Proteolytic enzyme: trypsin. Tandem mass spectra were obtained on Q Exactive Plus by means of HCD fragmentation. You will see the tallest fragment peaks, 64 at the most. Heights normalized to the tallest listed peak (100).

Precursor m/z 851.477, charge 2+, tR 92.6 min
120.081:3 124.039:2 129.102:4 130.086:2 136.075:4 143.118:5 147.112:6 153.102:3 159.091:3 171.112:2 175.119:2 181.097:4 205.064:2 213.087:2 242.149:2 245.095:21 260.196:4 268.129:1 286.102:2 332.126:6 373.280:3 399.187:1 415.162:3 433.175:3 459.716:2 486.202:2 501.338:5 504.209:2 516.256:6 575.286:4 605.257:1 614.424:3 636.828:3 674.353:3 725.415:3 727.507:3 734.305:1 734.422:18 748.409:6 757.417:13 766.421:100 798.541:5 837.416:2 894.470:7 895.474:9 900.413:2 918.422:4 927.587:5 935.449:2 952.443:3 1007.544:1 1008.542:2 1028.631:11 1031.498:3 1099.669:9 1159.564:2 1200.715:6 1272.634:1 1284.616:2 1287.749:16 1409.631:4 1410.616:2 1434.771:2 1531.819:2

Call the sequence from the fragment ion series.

A precursor at m/z 851.477 with charge 2+ means a neutral mass of 1700.939 Da.

The y-ion series, read from the C-terminus, with a start of 19.018 (water plus a proton):
y1 147.112: +128.094 = K
y2 260.196: +113.084 = L/I
y3 373.280: +113.084 = L/I
y4 501.338: +128.058 = Q
y5 614.424: +113.086 = L/I
y6 727.507: +113.083 = L/I
y7 798.541: +71.034 = A
y8 927.587: +129.046 = E
y9 1028.631: +101.044 = T
y10 1099.669: +71.038 = A
y11 1200.715: +101.046 = T
y12 1287.749: +87.034 = S
y13 1434.771: +147.022 = M(+15.99)
Between the last y ion and the whole peptide (MH+): 267.18 = a stretch that the mass alone does not identify

Together the steps give [267.18]M(+15.99)STATEALLQLLK, with each open stretch written as its mass. Read L as L or I.

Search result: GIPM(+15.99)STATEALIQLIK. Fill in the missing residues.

GIP weighs 267.158, for the gap of 267.18.
Whole peptide: calculated 1700.938 Da, measured 1700.939.

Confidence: firm
Marked peaks:
129.102: y1-H2O
130.086: y1-NH3
143.118: a2
147.112: y1
153.102: b2-H2O
171.112: b2
242.149: internal IQ
245.095: internal PM(+15.99)
260.196: y2
332.126: internal PM(+15.99)S
373.280: y3
433.175: internal PM(+15.99)ST
501.338: y4
504.209: internal PM(+15.99)STA
605.257: internal PM(+15.99)STAT
614.424: y5
727.507: y6
734.422: y14-CH4SO²⁺
757.417: y14-H2O²⁺
766.421: y14²⁺
798.541: y7
927.587: y8
1028.631: y9
1099.669: y10
1200.715: y11
1287.749: y12
1434.771: y13